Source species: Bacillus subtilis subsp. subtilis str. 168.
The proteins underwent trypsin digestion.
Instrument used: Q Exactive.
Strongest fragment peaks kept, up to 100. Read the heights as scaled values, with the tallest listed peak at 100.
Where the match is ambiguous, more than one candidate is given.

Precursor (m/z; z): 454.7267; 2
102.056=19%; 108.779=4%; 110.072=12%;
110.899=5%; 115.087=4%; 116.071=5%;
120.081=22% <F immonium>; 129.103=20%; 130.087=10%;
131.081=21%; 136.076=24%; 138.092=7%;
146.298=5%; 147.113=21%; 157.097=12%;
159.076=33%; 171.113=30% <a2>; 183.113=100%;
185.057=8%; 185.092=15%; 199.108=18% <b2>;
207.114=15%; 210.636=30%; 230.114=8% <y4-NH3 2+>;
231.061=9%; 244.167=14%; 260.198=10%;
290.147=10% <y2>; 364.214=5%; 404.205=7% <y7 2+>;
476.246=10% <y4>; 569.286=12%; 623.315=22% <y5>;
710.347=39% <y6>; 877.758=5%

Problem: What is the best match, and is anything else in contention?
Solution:
  TPSFSVN(deam)R, probability 98%

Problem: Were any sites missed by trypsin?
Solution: None were missed.

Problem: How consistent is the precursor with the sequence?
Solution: Calculated m/z 454.7272 implies an error of -1.2 ppm.